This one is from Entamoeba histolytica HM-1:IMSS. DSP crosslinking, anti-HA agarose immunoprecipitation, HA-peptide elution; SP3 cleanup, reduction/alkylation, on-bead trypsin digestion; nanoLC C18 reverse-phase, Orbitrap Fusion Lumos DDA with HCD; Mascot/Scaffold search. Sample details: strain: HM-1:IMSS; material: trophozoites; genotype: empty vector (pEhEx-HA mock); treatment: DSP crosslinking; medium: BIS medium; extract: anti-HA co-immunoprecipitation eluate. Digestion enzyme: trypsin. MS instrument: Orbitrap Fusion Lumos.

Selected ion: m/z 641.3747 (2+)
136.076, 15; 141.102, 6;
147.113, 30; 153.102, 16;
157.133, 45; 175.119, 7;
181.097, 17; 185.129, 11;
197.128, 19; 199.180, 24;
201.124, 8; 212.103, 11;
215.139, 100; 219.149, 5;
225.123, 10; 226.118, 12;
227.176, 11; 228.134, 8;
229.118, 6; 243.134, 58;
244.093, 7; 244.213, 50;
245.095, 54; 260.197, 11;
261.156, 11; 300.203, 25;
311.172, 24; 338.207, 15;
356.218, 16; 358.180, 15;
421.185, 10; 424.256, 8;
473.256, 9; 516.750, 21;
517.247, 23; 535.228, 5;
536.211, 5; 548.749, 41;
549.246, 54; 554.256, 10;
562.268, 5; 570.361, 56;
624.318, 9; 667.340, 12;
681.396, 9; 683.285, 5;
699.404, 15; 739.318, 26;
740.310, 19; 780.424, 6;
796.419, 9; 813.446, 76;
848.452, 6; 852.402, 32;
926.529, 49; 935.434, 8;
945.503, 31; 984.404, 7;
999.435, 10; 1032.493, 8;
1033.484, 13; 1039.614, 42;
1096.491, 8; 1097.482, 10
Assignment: EILLNEPNVIK (confidence 0.99)
Mods: none; Molecular formula: C58H100N14O18; Error: +0.7 ppm; Matched intensity: 40%; Bond coverage: 7 of 10; From protein: Serine/threonine-protein phosphatase (EHI_011950, C4LTI9); Position in protein: 36-46; Taxon: Entamoeba histolytica; Residues the ladder does not order: E1-I2, P7-V9
Peak identities:
* 147.11 = y1
* 215.14 = a2
* 225.12 = b2-H2O
* 243.13 = b2
* 260.20 = y2
* 311.17 = internal-PNV
* 338.21 = b3-H2O
* 356.22 = b3
* 424.26 = internal-PNVI
* 570.36 = y5
* 681.40 = y6-H2O
* 699.40 = y6
* 796.42 = y7-NH3
* 813.45 = y7
* 926.53 = y8
* 1039.61 = y9
Likely interfering peptide: ALPM[+15.9949]LGFNC[+57.0215]NK, charge 2, m/z 640.81; its peaks: b2 185.13, y2 261.16, y3 421.19, y4 535.23, y6 739.32, y7 852.40, y8 999.44, y9 1096.49